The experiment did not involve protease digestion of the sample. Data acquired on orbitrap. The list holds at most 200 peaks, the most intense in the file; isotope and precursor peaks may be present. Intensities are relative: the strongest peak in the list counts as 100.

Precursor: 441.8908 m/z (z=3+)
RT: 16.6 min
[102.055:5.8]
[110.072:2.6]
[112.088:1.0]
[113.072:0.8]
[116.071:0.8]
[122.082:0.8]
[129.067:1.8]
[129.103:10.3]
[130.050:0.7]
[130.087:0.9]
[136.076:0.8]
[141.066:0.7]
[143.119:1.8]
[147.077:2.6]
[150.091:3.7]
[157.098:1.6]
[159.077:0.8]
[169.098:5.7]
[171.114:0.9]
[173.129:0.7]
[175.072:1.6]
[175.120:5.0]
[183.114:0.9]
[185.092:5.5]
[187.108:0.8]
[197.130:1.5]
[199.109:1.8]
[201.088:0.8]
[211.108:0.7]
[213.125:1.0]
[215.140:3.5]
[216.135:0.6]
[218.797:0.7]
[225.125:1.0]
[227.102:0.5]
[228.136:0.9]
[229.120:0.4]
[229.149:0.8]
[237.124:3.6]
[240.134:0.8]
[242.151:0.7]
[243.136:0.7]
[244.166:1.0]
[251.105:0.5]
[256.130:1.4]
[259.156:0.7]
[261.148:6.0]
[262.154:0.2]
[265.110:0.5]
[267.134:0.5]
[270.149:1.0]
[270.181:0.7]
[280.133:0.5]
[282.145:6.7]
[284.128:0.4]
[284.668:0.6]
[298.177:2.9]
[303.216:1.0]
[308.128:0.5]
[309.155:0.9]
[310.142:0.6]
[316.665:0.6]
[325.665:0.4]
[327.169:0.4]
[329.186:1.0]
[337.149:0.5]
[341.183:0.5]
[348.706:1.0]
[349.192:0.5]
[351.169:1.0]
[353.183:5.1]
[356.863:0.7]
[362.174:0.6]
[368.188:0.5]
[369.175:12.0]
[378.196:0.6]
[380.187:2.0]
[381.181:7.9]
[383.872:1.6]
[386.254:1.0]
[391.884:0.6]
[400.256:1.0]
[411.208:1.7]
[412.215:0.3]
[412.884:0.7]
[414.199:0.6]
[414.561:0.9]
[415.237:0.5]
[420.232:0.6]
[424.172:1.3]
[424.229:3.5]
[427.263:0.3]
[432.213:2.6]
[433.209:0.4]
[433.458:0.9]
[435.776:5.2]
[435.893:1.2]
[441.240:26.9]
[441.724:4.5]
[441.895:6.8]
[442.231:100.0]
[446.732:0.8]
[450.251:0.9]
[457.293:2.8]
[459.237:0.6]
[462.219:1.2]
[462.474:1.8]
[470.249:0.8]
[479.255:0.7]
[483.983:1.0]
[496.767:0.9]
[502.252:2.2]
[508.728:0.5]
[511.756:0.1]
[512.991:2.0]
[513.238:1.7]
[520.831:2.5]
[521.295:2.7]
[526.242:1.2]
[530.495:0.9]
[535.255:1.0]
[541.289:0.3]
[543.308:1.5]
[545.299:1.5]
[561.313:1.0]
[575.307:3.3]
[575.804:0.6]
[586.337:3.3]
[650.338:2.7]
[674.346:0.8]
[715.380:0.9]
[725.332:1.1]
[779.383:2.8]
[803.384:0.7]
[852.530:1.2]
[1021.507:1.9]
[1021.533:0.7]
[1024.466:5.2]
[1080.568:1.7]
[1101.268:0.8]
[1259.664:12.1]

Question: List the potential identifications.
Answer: SSKEIEEAM[Oxidation]KR (99%)

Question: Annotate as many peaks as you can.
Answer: 102.055 imm. E, 112.088 imm. R-NH3, 147.077 a2, 175.072 b2, 175.120 y1, 229.149 y4-CH4SO(2+), 261.148 y4(2+), 303.216 y2, 316.665 y5-H2O(2+), 325.665 y5(2+), 381.181 y6-H2O(2+), 383.872 y9(3+), 386.254 y3-CH4SO, 412.884 y10(3+), 414.199 b4-H2O, 432.213 b4, 435.893 precursor-H2O(3+), 441.895 precursor(3+), 446.732 y7(2+), 450.251 y3, 457.293 y4-CH4SO, 502.252 y8-H2O(2+), 521.295 y4, 543.308 y9-CH4SO(2+), 545.299 b5, 575.307 y9(2+), 575.804 y9(2+)+i, 586.337 y5-CH4SO, 650.338 y5, 674.346 b6, 715.380 y6-CH4SO, 779.383 y6, 803.384 b7, 1021.507 y8